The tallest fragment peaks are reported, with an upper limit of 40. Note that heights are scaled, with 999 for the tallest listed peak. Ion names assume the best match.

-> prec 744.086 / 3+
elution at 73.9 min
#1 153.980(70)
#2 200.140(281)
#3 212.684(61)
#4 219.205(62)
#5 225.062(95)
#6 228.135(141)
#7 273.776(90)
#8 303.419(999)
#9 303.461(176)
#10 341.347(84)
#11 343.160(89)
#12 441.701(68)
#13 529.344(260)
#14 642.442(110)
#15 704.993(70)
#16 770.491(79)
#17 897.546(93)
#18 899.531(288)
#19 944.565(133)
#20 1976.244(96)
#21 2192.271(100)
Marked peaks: 529.344 (y5+), 642.442 (y6+ +I), 770.491 (y7+ +Q), 899.531 (y8+ +E), 944.565 (y16++), 228.135 (b2+ +NL), 343.160 (b3+ +D), 200.140 (a2+)
Rank 1: NLDYKEVLDKLEQIGIAIR
Confidence: high, 90%
Share of listed intensity explained: 40%
Backbone bonds with an ion: 6 of 18
Neutral mass: 2229.236 Da
Order taken from the database: N1-L2, Y4-L11, G15-R19

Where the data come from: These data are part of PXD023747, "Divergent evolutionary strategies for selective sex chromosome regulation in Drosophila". The sample originates from Drosophila virilis. Recorded for this sample: treatment: FLAG pull-down of MSL2vir-FLAG; extract: anti-FLAG affinity purification, on-bead tryptic digest. Proteolytic enzyme: trypsin. Fragmentation: HCD; instrument: Q Exactive HF.